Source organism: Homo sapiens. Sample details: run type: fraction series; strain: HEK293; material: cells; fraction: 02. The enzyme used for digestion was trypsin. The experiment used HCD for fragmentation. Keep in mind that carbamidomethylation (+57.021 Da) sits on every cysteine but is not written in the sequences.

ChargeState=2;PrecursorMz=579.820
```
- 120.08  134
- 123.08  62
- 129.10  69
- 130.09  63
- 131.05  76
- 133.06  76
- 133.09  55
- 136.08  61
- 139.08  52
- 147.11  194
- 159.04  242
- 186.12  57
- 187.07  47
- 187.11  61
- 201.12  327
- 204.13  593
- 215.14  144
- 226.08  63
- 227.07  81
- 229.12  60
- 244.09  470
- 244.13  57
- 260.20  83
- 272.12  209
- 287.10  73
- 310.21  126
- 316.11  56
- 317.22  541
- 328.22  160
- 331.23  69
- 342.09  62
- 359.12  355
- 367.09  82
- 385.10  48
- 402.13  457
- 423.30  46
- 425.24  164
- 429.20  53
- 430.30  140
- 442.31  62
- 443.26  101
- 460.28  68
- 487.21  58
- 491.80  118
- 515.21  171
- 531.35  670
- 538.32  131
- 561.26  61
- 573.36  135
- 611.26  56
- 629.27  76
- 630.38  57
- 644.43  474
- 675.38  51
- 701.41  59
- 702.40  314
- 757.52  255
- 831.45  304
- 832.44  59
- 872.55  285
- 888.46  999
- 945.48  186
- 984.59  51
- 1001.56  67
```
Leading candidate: [+43.0058]-DQDLITIIGK
Match probability: 0.99
Competing matches: none
PTMs: carbamylation on the N-terminus; Explained intensity: 56%; Bond coverage: 9 of 9; Source protein: Vigilin (HDLBP, Q00341); Measured neutral mass: 1157.625 Da
Ion assignments:
y1-H2O: 129.10
y1-NH3: 130.09
a1: 131.05
y1: 147.11
b1: 159.04
y2-H2O: 186.12
y2-NH3: 187.11
internal DL-CO: 201.12
y2: 204.13
internal IT: 215.14
internal DL: 229.12
internal QD: 244.09
b2: 287.10
internal LIT-H2O: 310.21
y3: 317.22
internal LIT: 328.22
b3-NH3: 385.10
b3: 402.13
y4: 430.30
a4: 487.21
y9-H2O(2+): 491.80
b4: 515.21
y5: 531.35
b5-NH3: 611.26
y6: 644.43
y7: 757.52
y8: 872.55